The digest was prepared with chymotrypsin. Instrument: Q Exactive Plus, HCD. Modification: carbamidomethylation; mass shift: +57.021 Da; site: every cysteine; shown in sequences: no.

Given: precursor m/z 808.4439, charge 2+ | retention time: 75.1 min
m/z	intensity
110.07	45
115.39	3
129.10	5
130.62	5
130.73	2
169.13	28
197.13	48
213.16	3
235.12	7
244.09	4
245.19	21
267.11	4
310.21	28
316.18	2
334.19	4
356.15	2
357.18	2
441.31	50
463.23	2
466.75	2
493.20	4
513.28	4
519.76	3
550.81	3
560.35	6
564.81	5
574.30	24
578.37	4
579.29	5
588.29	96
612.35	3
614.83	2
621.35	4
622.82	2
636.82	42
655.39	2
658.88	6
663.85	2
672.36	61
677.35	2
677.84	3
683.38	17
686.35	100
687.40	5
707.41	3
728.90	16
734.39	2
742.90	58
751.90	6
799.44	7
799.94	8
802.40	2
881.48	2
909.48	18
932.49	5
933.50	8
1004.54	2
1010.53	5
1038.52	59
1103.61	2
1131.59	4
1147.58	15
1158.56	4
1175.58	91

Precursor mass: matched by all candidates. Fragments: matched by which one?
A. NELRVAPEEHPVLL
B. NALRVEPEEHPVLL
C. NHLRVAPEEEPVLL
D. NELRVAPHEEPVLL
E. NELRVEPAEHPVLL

A: NELRVAPEEHPVLL.

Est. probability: 0.99
Annotated peaks: 686.35 = b12++ | 588.29 = b10++ | 1175.58 = b10 | 1038.52 = b9 | 742.90 = b13++ | 441.31 = y4 | 197.13 = PV internal | 110.07 = H immonium | 636.82 = b11++ | 169.13 = PV-CO internal | 310.21 = PVL internal | 245.19 = y2 | 909.48 = b8 | 683.38 = b6 | 1147.58 = a10 | 933.50 = y8 | 799.94 = precursor-NH3++ | 799.44 = precursor-H2O++ | 235.12 = HP internal | 1010.53 = a9 | 579.29 = b10-H2O++ | 578.37 = y5 | 513.28 = b4 | 244.09 = b2 | 1158.56 = b10-NH3 | 267.11 = EH internal | 334.19 = HPV internal | 493.20 = PEEH internal | 621.35 = y11-H2O++ | 677.84 = b12-NH3++ | 612.35 = b5 | 213.16 = VL internal | 707.41 = y6 | 519.76 = b9++ | 1004.54 = y9 | 881.48 = a8 | 677.35 = b12-H2O++ | 734.39 = b13-NH3++ | 1103.61 = y10 | 356.15 = PEE internal | 357.18 = b3 | 463.23 = EHPV internal